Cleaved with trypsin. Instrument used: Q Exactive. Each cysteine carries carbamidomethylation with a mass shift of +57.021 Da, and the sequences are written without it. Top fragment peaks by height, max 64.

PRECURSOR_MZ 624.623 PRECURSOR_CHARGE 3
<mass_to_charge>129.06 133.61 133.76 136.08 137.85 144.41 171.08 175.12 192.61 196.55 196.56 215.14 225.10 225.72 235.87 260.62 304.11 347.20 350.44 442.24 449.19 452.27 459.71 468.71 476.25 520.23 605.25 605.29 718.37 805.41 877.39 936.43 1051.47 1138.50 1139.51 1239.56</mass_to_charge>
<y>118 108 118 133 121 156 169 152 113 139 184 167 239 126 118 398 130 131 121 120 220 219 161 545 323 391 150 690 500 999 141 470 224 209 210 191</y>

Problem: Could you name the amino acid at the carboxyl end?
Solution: Arginine, i.e. R.

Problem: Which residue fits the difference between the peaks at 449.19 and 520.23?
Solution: The step is 71.04; alanine (A) has residue mass 71.04 and matches it.

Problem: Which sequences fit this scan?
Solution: {"HSSHALTSDMSIEETAR": "99%"}

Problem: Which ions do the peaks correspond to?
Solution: 175.12: y1, 215.14: int(LT), 225.10: b2, 260.62: b5^2, 304.11: int(TSD), 347.20: y3, 449.19: b4, 459.71: b9-H2O^2, 468.71: b9^2, 476.25: y4, 520.23: b5, 605.29: y5, 718.37: y6, 805.41: y7, 936.43: prec^2, 1051.47: y9, 1138.50: y10, 1139.51: y10 iso1, 1239.56: y11

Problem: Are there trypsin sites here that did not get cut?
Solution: None present.